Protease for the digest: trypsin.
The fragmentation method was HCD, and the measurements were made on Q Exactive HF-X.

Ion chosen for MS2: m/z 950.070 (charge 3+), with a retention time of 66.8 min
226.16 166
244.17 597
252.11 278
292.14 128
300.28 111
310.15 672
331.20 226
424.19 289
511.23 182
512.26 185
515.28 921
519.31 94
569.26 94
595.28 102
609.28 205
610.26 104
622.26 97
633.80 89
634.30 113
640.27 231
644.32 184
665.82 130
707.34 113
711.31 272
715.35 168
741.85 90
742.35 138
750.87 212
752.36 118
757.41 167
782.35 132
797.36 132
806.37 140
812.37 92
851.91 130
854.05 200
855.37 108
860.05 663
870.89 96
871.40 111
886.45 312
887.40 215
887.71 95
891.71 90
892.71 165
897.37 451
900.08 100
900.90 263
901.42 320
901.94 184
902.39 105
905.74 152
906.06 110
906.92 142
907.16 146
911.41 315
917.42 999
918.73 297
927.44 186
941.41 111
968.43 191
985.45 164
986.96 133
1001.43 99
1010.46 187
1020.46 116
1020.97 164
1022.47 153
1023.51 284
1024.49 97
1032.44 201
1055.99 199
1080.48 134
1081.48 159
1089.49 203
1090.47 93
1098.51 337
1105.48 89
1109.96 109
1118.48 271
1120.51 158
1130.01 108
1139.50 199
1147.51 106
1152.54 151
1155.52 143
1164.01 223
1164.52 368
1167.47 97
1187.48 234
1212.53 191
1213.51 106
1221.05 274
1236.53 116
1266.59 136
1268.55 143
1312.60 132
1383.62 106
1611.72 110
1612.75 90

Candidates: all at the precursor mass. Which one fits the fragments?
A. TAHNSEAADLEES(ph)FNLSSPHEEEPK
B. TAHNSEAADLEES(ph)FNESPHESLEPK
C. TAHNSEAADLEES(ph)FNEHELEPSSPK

C - TAHNSEAADLEES(ph)FNEHELEPSSPK. The number of matched b and y ions is 16 for A, 18 for B and 24 for C.

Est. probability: 99%
Identified fragments: y2 +PK 244.17, y3 +S 331.20, y5 +PS 515.28, y6 +E 644.32, y7 +L 757.41, y8 +E 886.45, y9 +H 1023.51, y9++ 512.26, y10 +E 1152.54, y11 +N 1266.59, y11++ 633.80, y12++ +F 707.34, y14++ +ES(ph) 855.37, y23+++ 892.71, b3 +TAH 310.15, b4 +N 424.19, b5 +S 511.23, b6 +E 640.27, b7 +A 711.31, b8 +A 782.35, b9 +D 897.37, b10 +L 1010.46, b11 +E 1139.50, b12 +E 1268.55, b20++ 1167.47, y2-H2O 226.16, y13-H3PO4++ 741.85, y14-H3PO4 1611.72, y14-H3PO4++ 806.37, y15-H3PO4++ 870.89, y16-H3PO4++ 927.44, y18-H3PO4++ 1020.46, y19-H3PO4++ 1055.99, y20-H3PO4++ 1120.51, y21-H3PO4++ 1164.01, y22-H3PO4++ 1221.05, b3-H2O 292.14, b6-H2O 622.26, b20-H3PO4++ 1118.48, parent-H3PO4+++ 917.42, internal-HN 252.11, y11++ 13C 634.30, y13-H3PO4++ 13C 742.35, y18-H3PO4++ 13C 1020.97, y21-H3PO4++ 13C 1164.52